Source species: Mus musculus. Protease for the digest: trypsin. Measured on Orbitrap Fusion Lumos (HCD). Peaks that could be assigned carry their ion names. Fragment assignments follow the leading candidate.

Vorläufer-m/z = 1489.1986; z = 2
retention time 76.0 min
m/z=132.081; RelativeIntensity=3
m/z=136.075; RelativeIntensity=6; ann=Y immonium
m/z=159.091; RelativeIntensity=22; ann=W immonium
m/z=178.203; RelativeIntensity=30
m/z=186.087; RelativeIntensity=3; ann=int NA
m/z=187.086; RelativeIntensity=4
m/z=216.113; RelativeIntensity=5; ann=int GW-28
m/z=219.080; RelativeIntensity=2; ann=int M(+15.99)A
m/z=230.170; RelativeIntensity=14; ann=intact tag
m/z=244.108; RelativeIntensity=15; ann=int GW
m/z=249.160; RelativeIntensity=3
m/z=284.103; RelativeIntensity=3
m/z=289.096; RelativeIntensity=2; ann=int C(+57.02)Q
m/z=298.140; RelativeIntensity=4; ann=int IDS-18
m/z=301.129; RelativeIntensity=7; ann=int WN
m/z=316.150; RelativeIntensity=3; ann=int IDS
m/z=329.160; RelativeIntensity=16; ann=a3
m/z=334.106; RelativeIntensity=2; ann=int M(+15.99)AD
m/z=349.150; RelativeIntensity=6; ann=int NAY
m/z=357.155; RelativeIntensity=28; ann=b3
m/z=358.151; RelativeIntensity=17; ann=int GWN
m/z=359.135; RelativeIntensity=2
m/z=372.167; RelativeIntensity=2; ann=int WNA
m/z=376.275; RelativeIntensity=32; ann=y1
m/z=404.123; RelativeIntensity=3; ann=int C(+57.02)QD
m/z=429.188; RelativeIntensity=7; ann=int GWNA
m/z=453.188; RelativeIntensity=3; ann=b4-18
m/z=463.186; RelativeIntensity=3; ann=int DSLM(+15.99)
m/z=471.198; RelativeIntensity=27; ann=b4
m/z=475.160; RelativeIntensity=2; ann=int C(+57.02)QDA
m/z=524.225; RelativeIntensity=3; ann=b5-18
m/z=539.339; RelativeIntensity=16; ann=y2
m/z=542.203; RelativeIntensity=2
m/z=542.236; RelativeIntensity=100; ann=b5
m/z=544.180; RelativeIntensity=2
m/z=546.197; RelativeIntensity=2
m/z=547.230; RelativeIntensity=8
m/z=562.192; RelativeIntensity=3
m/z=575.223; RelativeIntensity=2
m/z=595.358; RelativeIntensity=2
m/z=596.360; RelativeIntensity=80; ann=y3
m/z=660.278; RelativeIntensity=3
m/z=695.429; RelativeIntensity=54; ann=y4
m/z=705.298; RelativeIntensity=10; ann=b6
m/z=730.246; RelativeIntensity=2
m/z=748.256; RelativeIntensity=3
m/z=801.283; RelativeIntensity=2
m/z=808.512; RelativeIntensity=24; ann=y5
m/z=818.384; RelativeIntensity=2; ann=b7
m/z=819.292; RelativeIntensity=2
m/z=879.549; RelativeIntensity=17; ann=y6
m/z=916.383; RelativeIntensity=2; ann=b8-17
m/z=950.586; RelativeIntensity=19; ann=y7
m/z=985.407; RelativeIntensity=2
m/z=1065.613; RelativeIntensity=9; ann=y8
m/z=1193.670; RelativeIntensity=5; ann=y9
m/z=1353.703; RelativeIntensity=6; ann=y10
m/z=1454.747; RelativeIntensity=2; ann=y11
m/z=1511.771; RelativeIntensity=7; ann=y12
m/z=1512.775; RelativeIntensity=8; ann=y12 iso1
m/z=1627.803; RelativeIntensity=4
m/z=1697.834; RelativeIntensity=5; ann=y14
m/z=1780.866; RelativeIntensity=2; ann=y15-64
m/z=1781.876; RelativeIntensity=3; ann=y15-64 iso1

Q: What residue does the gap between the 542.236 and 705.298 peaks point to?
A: It works out to 163.062, which fits tyrosine (Y) (residue mass 163.063).

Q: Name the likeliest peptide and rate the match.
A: (+42.01)-AGWNAYIDSLM(+15.99)ADGTC(+57.02)QDAAIVGYK(+229.16), 0.99

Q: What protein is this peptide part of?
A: Profilin-1 (Pfn1, P62962), residues 2 to 26.

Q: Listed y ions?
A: y1, y2, y3, y4, y5, y6, y7, y8, y9, y10, y11, y12 and y14.